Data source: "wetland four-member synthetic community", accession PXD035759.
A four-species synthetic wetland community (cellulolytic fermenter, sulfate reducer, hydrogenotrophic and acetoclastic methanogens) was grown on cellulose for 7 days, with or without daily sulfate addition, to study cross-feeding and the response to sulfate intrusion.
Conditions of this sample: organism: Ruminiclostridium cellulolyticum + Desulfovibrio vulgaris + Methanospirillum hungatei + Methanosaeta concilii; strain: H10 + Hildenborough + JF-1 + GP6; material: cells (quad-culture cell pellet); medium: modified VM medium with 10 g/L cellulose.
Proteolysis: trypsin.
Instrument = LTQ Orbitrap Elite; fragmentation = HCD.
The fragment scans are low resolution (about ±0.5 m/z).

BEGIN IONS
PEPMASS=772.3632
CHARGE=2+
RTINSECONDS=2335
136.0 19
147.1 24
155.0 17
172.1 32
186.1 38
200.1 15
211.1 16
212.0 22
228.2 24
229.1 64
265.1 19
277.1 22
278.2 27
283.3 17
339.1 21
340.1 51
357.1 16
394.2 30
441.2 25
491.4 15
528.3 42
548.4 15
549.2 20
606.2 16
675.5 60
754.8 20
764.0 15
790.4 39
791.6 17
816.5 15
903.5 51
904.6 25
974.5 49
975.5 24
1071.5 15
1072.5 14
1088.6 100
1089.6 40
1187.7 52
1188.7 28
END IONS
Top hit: GNGQVNALDFSYMK
Confidence in the match: firm
Modifications: none
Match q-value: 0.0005
Termini: one end was not made by the enzyme
Order taken from the database: G1-N2
Marked peaks: imm Y (136.0) | y1 (147.1) | b2-NH3 (155.0) | b2 (172.1) | b3-H2O (211.1) | b3-NH3 (212.0) | b3 (229.1) | y2 (278.2) | b4-H2O (339.1) | b4-NH3 (340.1) | b4 (357.1) | y3 (441.2) | y4 (528.3) | y5 (675.5) | y6 (790.4) | y6 iso1 (791.6) | y7 (903.5) | y7 iso1 (904.6) | y8 (974.5) | y8 iso1 (975.5) | y9-NH3 (1071.5) | y9 (1088.6) | y9 iso1 (1089.6) | y10 (1187.7) | y10 iso1 (1188.7)